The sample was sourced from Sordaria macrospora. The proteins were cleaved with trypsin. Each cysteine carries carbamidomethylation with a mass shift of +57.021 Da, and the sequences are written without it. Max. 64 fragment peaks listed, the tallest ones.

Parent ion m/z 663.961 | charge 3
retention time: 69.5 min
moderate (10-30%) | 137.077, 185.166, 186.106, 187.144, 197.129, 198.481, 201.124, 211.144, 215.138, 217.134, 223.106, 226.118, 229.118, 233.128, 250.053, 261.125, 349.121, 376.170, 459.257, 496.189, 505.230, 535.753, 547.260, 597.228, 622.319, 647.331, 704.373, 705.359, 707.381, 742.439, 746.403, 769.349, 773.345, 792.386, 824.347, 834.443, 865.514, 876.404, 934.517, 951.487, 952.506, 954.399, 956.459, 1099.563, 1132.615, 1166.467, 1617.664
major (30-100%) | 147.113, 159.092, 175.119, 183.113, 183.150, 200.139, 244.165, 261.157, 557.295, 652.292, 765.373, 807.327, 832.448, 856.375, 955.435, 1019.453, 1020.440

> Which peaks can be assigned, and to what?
{"147.113": "y1 +K", "244.165": "y2 +P", "459.257": "y4 +SQ", "769.349": "y6 +YM[Oxidation]", "856.375": "y7 +S", "1019.453": "y8 +Y", "547.260": "b5", "824.347": "b7 +NY", "705.359": "y6-CH4SO", "376.170": "y6-H2O++", "792.386": "y7-CH4SO", "807.327": "b7-NH3", "954.399": "b8-NH3", "200.139": "a2"}

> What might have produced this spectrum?
#1 NLGDFNYFYSYM[Oxidation]SQPK 0.99

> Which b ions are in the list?
b5 and b7.

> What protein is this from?
Gfo/Idh/MocA-like oxidoreductase N-terminal domain-containing protein (SMACR_06595, A0A8S8ZXE7), residues 180 to 195.

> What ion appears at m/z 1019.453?
mz=1019.453; ion=y8; description=the last 8 residues (YSYMSQPK), charge 1+